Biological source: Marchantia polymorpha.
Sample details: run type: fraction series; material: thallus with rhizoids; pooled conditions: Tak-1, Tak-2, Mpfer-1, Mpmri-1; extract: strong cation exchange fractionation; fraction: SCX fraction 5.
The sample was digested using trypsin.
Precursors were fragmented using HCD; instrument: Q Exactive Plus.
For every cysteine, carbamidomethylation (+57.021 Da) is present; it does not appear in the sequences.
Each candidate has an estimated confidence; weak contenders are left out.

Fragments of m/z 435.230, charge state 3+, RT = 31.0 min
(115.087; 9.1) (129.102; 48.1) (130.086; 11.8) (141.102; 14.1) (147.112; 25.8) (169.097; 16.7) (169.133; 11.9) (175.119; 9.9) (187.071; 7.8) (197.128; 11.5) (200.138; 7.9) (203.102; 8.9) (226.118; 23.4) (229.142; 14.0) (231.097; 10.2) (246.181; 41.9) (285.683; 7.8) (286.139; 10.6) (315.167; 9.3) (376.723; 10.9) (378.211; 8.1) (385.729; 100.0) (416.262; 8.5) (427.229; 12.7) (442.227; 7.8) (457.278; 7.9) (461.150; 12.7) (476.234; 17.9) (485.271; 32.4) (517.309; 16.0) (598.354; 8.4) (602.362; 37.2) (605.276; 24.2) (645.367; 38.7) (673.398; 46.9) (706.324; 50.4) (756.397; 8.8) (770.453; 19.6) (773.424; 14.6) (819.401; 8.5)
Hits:
1) AKDAVLTEDDVK	99%
Matched intensity: 40%
Backbone bonds with an ion: 8 of 11
Protein match: 4-coumarate--CoA ligase (AXG93_1953s1040, A0A176VST6)
Protein positions: 499-510
Protein's organism: Marchantia polymorpha
Observed mass: 1302.668 Da
Residues the ladder does not order: A1-K2, A4-V5
Identified fragments:
m/z 706.324: y6+
m/z 129.102: y1-H2O+
m/z 246.181: y2+
m/z 485.271: b5+
m/z 147.112: y1+
m/z 605.276: y5+
m/z 476.234: y4+
m/z 461.150: int. TEDD
m/z 130.086: y1-NH3+
m/z 286.139: int. DAV
m/z 315.167: b3+
m/z 819.401: y7+
m/z 598.354: b6+
m/z 200.138: b2+
m/z 457.278: a5+